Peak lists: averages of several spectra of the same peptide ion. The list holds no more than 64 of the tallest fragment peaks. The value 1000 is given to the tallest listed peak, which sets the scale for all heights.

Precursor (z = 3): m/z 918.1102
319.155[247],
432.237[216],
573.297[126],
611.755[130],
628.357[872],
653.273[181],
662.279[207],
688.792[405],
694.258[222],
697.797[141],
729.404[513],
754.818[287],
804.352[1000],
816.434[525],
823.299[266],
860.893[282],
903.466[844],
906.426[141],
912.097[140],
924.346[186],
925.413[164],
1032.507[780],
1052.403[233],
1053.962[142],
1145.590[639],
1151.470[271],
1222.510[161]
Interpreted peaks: 319.155 (y3 +DGK), 432.237 (y4 +I), 628.357 (y6 +PV), 729.404 (y7 +T), 816.434 (y8 +S), 903.466 (y9 +S), 1032.507 (y10 +E), 1145.590 (y11 +L), 573.297 (y11++), 694.258 (b7), 823.299 (b8 +E), 924.346 (b9 +T), 1052.403 (b11 +GA), 1151.470 (b12 +V), 1222.510 (b13 +A), 912.097 (prec-H2O+++)
Best candidate: TDSEGGFETGAVATANVLESSTPVIDGK
How sure: confident, 99%
PTMs: none
Chemical formula: C116H186N30O47
Intensity explained: 67%
Residues whose order the peaks leave open: T1-F7, G10-A11, T14-V17, P23-V24, D26-K28

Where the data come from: Source species: Zea mays. The fragments were produced by CID.